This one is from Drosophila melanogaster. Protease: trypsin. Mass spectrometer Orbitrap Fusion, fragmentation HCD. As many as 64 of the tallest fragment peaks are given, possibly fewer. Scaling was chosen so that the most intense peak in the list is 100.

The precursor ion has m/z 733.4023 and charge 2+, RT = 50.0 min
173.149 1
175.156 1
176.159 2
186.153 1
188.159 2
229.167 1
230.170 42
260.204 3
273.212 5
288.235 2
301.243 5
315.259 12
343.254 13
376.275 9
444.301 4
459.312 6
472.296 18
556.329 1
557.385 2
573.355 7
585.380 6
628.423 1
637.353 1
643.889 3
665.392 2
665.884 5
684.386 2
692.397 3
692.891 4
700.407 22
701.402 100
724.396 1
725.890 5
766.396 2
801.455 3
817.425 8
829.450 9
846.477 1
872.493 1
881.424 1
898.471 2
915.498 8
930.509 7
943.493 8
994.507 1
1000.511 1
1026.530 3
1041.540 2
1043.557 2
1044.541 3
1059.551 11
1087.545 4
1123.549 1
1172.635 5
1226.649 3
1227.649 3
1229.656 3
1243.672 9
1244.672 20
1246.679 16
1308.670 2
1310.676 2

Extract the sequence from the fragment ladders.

Precursor: m/z 733.4023; charge: 2+; neutral mass: 1464.790 Da.

Start at 19.018 (water plus a proton) and follow the y series from the C-terminus:
y1 376.275: +357.257 = K(+229.16)
y3 637.353: +261.078 = a mass that would fit M(+15.99) + N
y4 766.396: +129.043 = E
y5 881.424: +115.028 = D
y6 994.507: +113.083 = L/I
y7 1123.549: +129.042 = E
MH+ minus the last y ion: 342.25 = L/I with the terminal +229.16

b series, read from the N-terminus, starting from a proton (1.007):
b1 343.254: +342.247 = L/I with the terminal +229.16
b2 472.296: +129.042 = E
b3 585.380: +113.084 = L/I
b4 700.407: +115.027 = D
b5 829.450: +129.043 = E
b6 943.493: +114.043 = N
Last b -> MH+ - H2O (whole peptide): 504.29 = a mass that would fit K(+229.16) + M(+15.99)

The complement of y 376.275 lies 147.04 from b 943.493: M(+15.99)

Spectrum assigned to [TMT6plex]-IELDENM[Oxidation]K[TMT6plex] (calc. 1464.790 Da). The ladders do not distinguish L from I.

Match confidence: 0.99
Matched peaks: intact tag = 230.17 | a1 = 315.26 | b1 = 343.25 | y1 = 376.28 | a2 = 444.30 | y2-CH4SO = 459.31 | b2 = 472.30 | a3 = 557.39 | y3-CH4SO = 573.36 | b3 = 585.38 | y3 = 637.35 | b4 = 700.41 | p-CH4SO++ = 701.40 | p-H2O++ = 724.40 | y4 = 766.40 | a5 = 801.46 | y5-CH4SO = 817.43 | b5 = 829.45 | y5 = 881.42 | a6 = 915.50 | y6-CH4SO = 930.51 | b6 = 943.49 | y6 = 994.51 | b7-CH4SO = 1026.53 | y7-CH4SO = 1059.55 | y7 = 1123.55